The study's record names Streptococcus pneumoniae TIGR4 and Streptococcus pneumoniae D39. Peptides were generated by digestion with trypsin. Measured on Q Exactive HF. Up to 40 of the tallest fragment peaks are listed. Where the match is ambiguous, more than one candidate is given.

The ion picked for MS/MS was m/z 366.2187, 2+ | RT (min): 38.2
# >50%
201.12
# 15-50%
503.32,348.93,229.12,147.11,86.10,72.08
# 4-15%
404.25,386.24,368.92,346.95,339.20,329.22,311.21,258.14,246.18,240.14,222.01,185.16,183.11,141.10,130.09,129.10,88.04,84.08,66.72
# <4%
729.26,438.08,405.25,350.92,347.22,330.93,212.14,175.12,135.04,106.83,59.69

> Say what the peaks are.
Imm-V (72.08), Imm-K-NH3 (84.08), Imm-L/I (86.10), a1 (88.04), y1-H2O (129.10), y1-NH3 (130.09), y1 (147.11), a2 (201.12), b2 (229.12), internal VGT-H2O (240.14), y2 (246.18), internal VGT (258.14), y3-H2O (329.22), y3 (347.22), y4-H2O (386.24), y4 (404.25), y5 (503.32)

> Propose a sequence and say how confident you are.
DLVGTVK
Assignment confidence: almost certain, 99%

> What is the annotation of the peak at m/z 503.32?
The identity of the m/z 503.32 peak is y5: the last 5 residues (VGTVK), charge 1+.

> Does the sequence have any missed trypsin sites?
Zero missed sites.